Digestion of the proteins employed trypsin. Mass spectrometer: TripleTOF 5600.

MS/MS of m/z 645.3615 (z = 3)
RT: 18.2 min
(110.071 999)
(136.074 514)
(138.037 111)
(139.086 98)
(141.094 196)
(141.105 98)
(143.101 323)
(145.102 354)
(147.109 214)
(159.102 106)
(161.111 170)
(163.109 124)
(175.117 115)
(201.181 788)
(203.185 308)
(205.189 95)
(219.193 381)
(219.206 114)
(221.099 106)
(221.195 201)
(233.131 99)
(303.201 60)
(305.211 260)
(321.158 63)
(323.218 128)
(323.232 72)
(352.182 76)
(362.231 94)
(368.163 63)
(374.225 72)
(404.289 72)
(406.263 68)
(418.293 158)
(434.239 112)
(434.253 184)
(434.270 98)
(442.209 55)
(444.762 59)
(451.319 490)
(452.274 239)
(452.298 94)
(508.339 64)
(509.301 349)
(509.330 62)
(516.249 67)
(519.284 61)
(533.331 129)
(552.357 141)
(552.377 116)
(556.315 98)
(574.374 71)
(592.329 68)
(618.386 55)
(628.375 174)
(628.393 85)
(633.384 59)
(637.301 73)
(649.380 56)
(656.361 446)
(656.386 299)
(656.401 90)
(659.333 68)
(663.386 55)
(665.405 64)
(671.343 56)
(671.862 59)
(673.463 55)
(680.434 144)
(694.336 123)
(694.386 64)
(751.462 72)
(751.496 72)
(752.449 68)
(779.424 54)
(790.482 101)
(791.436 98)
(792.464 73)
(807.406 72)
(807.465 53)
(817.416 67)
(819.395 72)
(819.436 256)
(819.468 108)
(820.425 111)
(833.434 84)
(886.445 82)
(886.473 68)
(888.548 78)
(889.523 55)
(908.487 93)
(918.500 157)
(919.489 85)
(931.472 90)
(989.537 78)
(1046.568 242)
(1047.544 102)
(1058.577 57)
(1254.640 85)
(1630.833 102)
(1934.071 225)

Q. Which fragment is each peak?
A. 451.319 y1 +K[iTRAQ8plex], 552.357 y2 +T, 680.434 y3 +Q, 751.462 y4 +A, 444.762 y5++ +H, 452.274 b1 +[iTRAQ8plex]-F, 509.301 b2 +G, 656.361 b3 +F, 819.436 b4 +Y, 918.500 b5 +V, 1046.568 b6 +Q, 1254.640 b8 +HA, 663.386 y3-NH3, 628.375 a3, 791.436 a4, 1934.071 precursor, 110.071 imm(H), 136.074 imm(Y), 305.211 whole tag

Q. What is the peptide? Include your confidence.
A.
- [iTRAQ8plex]-FGFYVQHAQTK[iTRAQ8plex]	0.99

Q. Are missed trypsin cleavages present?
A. None were missed.

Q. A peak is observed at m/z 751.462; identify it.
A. m/z 751.462 represents y4, namely the last 4 residues (AQTK), charge 1+.

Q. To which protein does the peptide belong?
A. MI domain-containing protein (Ahy_B01g054119, A0A445ATC1), residues 681 to 691; it is shared, with other genes numbering 1.

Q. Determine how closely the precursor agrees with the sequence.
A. The error is -2.3 ppm relative to the theoretical m/z of 645.3630.